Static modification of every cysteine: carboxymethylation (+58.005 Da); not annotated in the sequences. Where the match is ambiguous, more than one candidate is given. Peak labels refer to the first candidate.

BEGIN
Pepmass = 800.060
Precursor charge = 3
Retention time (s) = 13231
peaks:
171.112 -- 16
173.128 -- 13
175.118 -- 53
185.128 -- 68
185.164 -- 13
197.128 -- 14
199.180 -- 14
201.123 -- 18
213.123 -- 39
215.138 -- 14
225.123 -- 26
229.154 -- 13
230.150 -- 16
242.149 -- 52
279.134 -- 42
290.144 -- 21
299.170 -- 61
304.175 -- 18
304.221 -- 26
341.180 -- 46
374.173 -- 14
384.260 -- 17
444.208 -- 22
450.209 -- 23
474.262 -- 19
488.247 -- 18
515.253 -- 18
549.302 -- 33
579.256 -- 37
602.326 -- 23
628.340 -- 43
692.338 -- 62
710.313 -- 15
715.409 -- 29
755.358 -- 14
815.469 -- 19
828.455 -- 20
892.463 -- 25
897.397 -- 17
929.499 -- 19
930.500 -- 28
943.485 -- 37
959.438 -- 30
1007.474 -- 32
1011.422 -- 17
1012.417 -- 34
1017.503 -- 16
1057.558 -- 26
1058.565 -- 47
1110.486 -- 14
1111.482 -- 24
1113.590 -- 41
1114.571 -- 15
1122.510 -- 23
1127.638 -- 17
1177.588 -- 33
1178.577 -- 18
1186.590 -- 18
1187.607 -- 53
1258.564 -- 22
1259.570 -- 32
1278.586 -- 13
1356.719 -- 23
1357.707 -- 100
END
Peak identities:
y1: 175.118
b4: 444.208
y3: 450.209
y4-CH4SO: 515.253
y4: 579.256
y5-CH4SO: 628.340
y5: 692.338
b7: 755.358
y7-CH4SO: 828.455
y7: 892.463
y8-CH4SO: 943.485
b9: 959.438
y8: 1007.474
y10-CH4SO: 1113.590
b10: 1122.510
y10: 1177.588
b12: 1278.586
Possible peptides:
1. N(deam)EKAPVDFGYVGIDSILEQM(ox)R (95%)
PTMs: deamidation on N1 and oxidation on M20; Explained intensity: 30%; Cleavages seen: 12 of 20; Neutral mass: 2397.158 Da

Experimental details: Species listed for the study: Callithrix jacchus and Mus musculus. Conditions of this sample: health: normal; time: adult; extract: postsynaptic density fraction. For digestion, trypsin was used. These are HCD spectra acquired on Q Exactive HF-X.